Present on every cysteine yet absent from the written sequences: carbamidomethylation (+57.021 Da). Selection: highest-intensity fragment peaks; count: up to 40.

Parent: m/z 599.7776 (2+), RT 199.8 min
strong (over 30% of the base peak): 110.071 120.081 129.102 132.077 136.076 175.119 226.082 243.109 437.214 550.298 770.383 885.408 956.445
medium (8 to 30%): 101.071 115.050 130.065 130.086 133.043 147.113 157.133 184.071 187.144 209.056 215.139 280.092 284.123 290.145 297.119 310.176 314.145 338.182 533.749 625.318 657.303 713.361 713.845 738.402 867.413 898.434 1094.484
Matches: {"NQADGYLFDR": "very high"}
Elemental formula: C52H75N15O18 | Calculated monoisotopic mass: 1197.5415 Da | Bond coverage: 8 of 9 | Residues the ladder does not order: N1-Q2
Marked peaks: y8 956.45, y6 770.38, y1 175.12, y7 885.41, b2 243.11, b2-NH3 226.08, imm. Y 136.08, imm. F 120.08, y4 550.30, y3 437.21, imm. Q 101.07, b3 314.15, y5 713.36, b3-NH3 297.12, y9-H2O++ 533.75, y2 290.15

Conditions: Sample: Homo sapiens. Recorded for this sample: material: ejaculated spermatozoa. Enzymatic digestion was performed using trypsin. Note that fragmentation was by HCD.